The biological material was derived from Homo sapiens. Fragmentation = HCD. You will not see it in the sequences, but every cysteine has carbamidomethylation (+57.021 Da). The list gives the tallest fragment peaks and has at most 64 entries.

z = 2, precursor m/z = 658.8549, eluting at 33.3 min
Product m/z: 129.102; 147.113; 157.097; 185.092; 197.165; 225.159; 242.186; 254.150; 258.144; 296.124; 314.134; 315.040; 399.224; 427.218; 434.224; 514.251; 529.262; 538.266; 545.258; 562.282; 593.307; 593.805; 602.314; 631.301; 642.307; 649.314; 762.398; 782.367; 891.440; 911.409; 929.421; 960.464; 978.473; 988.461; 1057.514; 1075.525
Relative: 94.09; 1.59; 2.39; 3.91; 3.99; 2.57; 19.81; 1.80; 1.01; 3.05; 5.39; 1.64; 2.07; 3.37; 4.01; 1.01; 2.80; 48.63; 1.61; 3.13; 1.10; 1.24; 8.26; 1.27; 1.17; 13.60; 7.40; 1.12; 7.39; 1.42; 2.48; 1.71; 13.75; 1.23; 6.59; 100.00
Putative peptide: LKPSEISQGTEK (very strong, 99%)
Chemical formula: C56H97N15O21; Explained intensity: 96%; Bond coverage: 9 of 11; Protein match: Aldehyde dehydrogenase family 3 member B2 (ALDH3B2, P48448); Species: Homo sapiens; Observed mass: 1315.695 Da; Order not fixed by the main ion series: G9-E11
Annotation:
147.11: y1 +K
434.22: y4 +GTE
562.28: y5 +Q
649.31: y6 +S
762.40: y7 +I
891.44: y8 +E
978.47: y9 +S
1075.53: y10 +P
538.27: y10++
602.31: y11++ +K
242.19: b2 +LK
129.10: y1-H2O
258.14: y2-H2O
545.26: y5-NH3
631.30: y6-H2O
960.46: y9-H2O
1057.51: y10-H2O
529.26: y10-H2O++
593.31: y11-H2O++
593.81: y11-NH3++
225.16: b2-NH3
157.10: int. PS-CO
185.09: int. PS
296.12: int. PSE-H2O
314.13: int. PSE
427.22: int. PSEI
514.25: int. PSEIS
642.31: int. PSEISQ